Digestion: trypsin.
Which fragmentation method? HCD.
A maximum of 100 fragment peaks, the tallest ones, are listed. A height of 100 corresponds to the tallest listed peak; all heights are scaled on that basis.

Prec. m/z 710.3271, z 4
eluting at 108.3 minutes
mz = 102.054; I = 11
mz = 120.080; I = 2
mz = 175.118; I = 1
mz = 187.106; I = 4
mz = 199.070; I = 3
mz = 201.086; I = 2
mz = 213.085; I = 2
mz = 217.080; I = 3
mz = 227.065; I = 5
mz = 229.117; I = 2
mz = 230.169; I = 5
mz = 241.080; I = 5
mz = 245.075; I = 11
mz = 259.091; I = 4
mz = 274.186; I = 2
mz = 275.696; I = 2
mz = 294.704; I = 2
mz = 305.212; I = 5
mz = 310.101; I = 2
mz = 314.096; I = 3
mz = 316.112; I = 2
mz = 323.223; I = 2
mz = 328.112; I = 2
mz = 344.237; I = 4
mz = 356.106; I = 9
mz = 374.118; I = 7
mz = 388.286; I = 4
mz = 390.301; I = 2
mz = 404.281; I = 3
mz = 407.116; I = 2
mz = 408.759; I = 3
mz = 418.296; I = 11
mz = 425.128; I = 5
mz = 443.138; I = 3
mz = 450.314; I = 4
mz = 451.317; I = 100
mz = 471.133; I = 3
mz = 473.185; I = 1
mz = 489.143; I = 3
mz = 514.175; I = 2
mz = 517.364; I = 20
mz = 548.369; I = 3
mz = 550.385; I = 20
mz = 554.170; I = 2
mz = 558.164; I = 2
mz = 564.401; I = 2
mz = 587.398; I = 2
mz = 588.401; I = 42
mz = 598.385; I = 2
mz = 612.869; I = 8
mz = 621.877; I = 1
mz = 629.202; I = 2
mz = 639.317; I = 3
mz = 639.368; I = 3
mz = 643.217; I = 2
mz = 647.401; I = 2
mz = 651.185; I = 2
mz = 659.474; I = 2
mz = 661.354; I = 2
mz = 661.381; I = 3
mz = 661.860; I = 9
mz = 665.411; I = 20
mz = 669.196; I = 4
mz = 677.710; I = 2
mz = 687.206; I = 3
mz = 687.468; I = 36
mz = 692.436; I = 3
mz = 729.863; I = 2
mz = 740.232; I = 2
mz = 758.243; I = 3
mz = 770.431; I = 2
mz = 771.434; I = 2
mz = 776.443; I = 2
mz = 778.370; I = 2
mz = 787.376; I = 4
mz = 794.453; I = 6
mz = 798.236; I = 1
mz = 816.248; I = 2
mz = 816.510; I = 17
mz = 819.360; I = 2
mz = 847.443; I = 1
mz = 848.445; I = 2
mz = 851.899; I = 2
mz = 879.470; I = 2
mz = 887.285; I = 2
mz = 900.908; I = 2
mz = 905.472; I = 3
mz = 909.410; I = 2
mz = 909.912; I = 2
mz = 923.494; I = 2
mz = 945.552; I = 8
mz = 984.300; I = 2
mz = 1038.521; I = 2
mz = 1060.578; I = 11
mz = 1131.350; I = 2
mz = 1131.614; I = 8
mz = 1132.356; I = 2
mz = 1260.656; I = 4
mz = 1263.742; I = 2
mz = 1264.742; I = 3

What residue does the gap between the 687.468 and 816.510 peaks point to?
Difference 129.042, in line with glutamate (E) (residue mass 129.043).

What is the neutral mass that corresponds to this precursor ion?
The expression (m/z − 1.00728) × 4 evaluates to 2837.279 Da.

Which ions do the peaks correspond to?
[(451.32, "y1"), (550.39, "y2"), (275.70, "y2(2+)"), (665.41, "y3"), (794.45, "y4"), (923.49, "y5"), (1038.52, "y6"), (418.30, "b1"), (517.36, "b2"), (588.40, "b3"), (687.47, "b4"), (816.51, "b5"), (945.55, "b6"), (1060.58, "b7"), (1131.61, "b8"), (1260.66, "b9"), (647.40, "y3-H2O"), (776.44, "y4-H2O"), (390.30, "a1"), (659.47, "a4"), (201.09, "internal AE"), (217.08, "internal ED-CO"), (227.07, "internal ED-H2O"), (229.12, "internal VE"), (241.08, "internal EE-H2O"), (245.08, "internal ED"), (259.09, "internal EE"), (316.11, "internal EDA"), (356.11, "internal EED-H2O"), (374.12, "internal EED"), (473.19, "internal VEED"), (489.14, "internal EDED"), (102.05, "imm. E"), (305.21, "cleaved tag")]

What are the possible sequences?
(tmtpro)-LVAVEEDAES(ph)EDEDEEDVK(tmtpro) (99%)

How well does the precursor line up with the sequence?
Expected m/z 710.3292; deviation -2.9 ppm.

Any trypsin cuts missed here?
No, none.

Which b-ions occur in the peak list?
b1, b2, b3, b4, b5, b6, b7, b8 and b9.